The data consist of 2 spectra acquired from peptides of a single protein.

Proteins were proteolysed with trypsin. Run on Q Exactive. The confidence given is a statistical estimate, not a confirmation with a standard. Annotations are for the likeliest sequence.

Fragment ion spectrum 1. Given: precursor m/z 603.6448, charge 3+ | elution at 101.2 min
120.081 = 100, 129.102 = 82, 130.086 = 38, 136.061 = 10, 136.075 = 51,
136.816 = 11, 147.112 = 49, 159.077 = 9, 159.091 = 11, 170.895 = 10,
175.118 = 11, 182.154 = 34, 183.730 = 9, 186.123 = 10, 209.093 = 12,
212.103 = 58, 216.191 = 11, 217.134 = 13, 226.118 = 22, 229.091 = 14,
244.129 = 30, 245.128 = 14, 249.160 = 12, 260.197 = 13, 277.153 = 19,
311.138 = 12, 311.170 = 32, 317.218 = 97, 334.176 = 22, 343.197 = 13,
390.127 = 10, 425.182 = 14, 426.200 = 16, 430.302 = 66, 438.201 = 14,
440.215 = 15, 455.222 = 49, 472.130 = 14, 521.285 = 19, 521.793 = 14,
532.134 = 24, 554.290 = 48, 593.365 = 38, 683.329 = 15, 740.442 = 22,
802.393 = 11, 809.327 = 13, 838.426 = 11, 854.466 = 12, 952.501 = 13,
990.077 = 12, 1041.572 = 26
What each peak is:
m/z 147.112: y1
m/z 260.197: y2
m/z 317.218: y3
m/z 430.302: y4
m/z 593.365: y5
m/z 244.129: b2
m/z 455.222: b4
m/z 554.290: b5
m/z 683.329: b6
m/z 129.102: y1-H2O
m/z 130.086: y1-NH3
m/z 226.118: b2-H2O
m/z 438.201: b4-NH3
m/z 159.077: int GT
m/z 212.103: int PN
m/z 229.091: int NN
m/z 249.160: int YI-CO
m/z 277.153: int YI
m/z 311.138: int FY
m/z 311.170: int PNV
m/z 334.176: int YIG
m/z 425.182: int NFY
m/z 426.200: int DPNV
m/z 440.215: int PNVE
m/z 120.081: immonium F
m/z 136.075: immonium Y
Potential peptides:
1) KDPNVEGTNNFYIGLK: secure

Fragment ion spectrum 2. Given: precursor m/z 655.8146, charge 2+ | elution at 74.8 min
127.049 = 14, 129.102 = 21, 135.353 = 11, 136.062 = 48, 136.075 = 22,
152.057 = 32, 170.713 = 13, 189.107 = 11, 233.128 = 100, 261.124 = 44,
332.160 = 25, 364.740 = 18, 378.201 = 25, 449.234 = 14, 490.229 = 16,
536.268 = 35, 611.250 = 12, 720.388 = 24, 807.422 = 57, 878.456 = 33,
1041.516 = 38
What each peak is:
m/z 378.201: y4
m/z 449.234: y5
m/z 536.268: y6
m/z 720.388: y8
m/z 807.422: y9
m/z 878.456: y10
m/z 1041.516: y11
m/z 129.102: y1-H2O
m/z 233.128: int PY-CO
m/z 261.124: int PY
m/z 332.160: int PYA
m/z 490.229: int PYASA
m/z 136.075: immonium Y
Potential peptides:
1) GDPYASAISASGSK: secure

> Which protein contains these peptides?
Exo-beta-1,3-glucanase, putative (AFUA_3G07520, Q4WWY2, Aspergillus fumigatus).

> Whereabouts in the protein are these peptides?
KDPNVEGTNNFYIGLK (206-221), GDPYASAISASGSK (506-519).

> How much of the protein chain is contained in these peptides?
Residue count: 30 covered of 809 total (4%).